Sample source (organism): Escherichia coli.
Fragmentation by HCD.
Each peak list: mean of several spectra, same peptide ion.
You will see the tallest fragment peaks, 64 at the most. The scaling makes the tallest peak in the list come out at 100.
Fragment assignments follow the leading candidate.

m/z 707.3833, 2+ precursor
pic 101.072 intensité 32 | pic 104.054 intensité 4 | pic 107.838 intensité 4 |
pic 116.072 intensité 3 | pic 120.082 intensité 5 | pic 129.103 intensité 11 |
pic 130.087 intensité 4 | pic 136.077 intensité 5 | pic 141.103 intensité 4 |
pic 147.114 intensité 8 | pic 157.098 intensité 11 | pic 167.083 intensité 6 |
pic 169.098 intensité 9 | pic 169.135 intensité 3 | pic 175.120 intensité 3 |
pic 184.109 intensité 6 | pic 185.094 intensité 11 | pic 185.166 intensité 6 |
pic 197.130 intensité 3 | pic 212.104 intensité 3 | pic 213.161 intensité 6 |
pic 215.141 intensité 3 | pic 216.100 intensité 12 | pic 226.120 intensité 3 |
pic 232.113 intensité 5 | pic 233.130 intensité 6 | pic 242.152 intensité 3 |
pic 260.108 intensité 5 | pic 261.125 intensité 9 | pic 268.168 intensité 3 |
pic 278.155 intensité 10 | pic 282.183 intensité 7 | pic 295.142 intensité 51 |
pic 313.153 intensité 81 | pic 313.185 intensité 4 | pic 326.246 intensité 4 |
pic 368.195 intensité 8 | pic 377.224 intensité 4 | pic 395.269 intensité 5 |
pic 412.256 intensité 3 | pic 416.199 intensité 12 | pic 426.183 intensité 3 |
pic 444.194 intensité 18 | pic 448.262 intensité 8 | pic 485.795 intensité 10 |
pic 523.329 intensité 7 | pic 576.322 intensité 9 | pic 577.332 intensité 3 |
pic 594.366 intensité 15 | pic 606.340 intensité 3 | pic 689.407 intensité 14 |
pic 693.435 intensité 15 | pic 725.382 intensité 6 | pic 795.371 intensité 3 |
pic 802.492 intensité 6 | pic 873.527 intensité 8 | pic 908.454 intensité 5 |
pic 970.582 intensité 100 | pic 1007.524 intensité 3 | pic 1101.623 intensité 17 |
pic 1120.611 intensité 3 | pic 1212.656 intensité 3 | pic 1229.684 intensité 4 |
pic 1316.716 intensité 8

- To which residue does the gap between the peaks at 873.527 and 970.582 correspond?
  gap=97.055; residue=proline (P); residue mass=97.053

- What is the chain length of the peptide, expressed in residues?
  The peptide has 13 residues.

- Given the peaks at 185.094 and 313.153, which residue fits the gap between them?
  The difference is 128.059, which corresponds to glutamine (Q), residue mass 128.059.

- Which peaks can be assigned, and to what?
  147.114  y1
278.155  y2
377.224  y3
448.262  y4
576.322  y5
689.407  y6
802.492  y7
873.527  y8
970.582  y9
485.795  y9(2+)
1101.623  y10
1229.684  y11
1316.716  y12
185.094  b2
313.153  b3
444.194  b4
129.103  y1-H2O
130.087  y1-NH3
261.125  y2-NH3
1212.656  y11-NH3
167.083  b2-H2O
295.142  b3-H2O
426.183  b4-H2O
157.098  a2
416.199  a4
141.103  PA-CO internal
169.098  PA internal
216.100  SQ internal
232.113  QM-CO internal
242.152  LQ internal
260.108  QM internal
282.183  PAI internal
313.185  LQA internal
395.269  PAIL internal
412.256  LQAV internal
523.329  PAILQ internal
594.366  PAILQA internal
101.072  immonium Q
104.054  immonium M
577.332  y5+i

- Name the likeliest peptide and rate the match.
  1. PSQMPAILQAVMK	0.99

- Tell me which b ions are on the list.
  b2, b3 and b4.